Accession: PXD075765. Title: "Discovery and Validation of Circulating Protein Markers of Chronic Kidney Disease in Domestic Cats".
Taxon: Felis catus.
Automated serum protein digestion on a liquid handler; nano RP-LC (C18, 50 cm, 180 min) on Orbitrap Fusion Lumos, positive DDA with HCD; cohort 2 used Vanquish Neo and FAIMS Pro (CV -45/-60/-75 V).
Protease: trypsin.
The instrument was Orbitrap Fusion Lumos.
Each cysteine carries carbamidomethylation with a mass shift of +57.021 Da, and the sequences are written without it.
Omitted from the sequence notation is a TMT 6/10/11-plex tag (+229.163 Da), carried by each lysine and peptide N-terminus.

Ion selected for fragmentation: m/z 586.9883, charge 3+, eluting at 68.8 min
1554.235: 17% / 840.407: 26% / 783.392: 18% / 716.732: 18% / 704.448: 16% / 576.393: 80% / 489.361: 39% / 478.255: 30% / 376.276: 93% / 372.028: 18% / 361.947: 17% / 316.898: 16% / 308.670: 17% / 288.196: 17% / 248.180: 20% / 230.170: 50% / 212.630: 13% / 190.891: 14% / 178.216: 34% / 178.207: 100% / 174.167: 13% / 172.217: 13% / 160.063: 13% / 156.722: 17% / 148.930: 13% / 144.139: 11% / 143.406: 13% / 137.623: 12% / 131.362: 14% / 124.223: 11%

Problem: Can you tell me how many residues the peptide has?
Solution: 12 residues.

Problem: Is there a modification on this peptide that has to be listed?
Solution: Yes. To report: oxidation on M2.

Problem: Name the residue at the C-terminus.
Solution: That is lysine (K).

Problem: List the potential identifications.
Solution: TM[+15.9949]FTGGSQQSLK (prob. 0.99)

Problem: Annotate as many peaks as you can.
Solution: 230.170 [cleaved tag], 376.276 [y1], 478.255 [b2], 489.361 [y2], 576.393 [y3], 704.448 [y4], 783.392 [b5], 840.407 [b6]

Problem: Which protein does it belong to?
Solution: Phosphatidylinositol-glycan-specific phospholipase D (GPLD1, A0ABI7ZE68), residues 351 to 362.

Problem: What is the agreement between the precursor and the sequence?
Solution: Error +2.4 ppm vs. calculated m/z 586.9869.

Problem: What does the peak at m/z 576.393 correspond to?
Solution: The peak at m/z 576.393 is assigned to y3, which represents the last 3 residues (SLK), charge 1+.